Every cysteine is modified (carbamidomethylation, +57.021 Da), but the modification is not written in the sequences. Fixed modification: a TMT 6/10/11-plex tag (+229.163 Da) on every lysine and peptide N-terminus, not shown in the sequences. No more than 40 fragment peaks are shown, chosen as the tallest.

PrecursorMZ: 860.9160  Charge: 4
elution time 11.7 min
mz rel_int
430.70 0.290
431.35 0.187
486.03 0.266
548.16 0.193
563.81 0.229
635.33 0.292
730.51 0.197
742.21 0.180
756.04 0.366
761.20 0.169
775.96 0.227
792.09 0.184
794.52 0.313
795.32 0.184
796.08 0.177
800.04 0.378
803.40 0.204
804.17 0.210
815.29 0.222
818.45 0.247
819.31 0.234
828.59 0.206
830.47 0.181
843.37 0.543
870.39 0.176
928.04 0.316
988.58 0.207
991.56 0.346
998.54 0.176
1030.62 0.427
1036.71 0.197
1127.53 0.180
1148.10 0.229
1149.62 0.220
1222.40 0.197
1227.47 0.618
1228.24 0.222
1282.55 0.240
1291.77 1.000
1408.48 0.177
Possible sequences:
1. QQQQQQQQQQSQQQSQQQQPQSSQGTR - good, 90%
PTMs: only the fixed ones | Elemental formula: C132[13C]4H223N50[15N]O54 | Precursor error: -0.8 ppm | Explained intensity: 36% | Backbone bonds with an ion: 9 of 26 | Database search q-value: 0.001 | Protein match: Protein kinase C binding protein 1 (Zmynd8, Q80Y82) | Location: 870-896 | Organism: Mus musculus | Precursor neutral mass: 3439.635 Da | Order not shown by the fragments: Q1-Q5, S11-Q13, S15-Q18, P20-Q21, S23-R27
Peak labels: y8++ 430.70 | y5 548.16 | y6 635.33 | y13++ 730.51 | b10++ 756.04 | y14++ 794.52 | y8-NH3 843.37 | b5 870.39 | y9 988.58 | b14++ 991.56 | b6 998.54 | y21++ 1222.40 | b18++ 1227.47

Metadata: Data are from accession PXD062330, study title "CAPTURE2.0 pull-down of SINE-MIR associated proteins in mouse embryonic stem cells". The specimen is from Mus musculus. The digesting enzyme was trypsin. Acquisition details: instrument Orbitrap Eclipse, fragmentation CID. Fragments were measured at unit resolution, so match them within 0.5 m/z.